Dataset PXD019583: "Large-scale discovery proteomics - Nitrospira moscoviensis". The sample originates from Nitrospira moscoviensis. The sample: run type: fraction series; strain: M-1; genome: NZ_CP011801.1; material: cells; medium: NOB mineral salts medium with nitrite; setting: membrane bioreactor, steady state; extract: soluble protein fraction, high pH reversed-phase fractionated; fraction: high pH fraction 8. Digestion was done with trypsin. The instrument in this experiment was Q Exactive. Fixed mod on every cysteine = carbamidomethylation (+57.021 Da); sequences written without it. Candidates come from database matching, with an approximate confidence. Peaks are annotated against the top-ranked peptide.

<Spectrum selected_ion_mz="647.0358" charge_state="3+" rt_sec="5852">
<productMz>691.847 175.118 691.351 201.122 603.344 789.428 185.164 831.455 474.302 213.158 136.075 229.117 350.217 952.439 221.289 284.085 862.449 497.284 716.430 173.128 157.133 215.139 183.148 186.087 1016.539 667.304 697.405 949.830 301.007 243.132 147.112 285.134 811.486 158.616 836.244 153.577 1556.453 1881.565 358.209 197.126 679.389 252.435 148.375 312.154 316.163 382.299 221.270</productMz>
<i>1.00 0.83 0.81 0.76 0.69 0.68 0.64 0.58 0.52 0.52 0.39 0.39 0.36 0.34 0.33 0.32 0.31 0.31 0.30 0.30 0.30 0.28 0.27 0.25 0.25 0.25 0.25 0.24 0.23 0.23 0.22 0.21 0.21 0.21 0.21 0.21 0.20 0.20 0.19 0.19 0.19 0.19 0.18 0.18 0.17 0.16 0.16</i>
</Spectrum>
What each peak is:
175.118 → y1
185.164 → a2
213.158 → b2
350.217 → b3
358.209 → y3-NH3
474.302 → y4
497.284 → b4
603.344 → y5
679.389 → b6-H2O
697.405 → b6
716.430 → y6
831.455 → y7
1016.539 → y9
Top candidate: LVHFLSLLGQDIEVTVR, probability 0.99
Mods: none
Matched intensity: 35%
Cleavages seen: 10 of 16
Protein: HigA2-like helix-turn-helix domain-containing protein (NITMOv2_4364, A0A0K2GIG5)
Species: Nitrospira moscoviensis
Precursor neutral mass: 1938.086 Da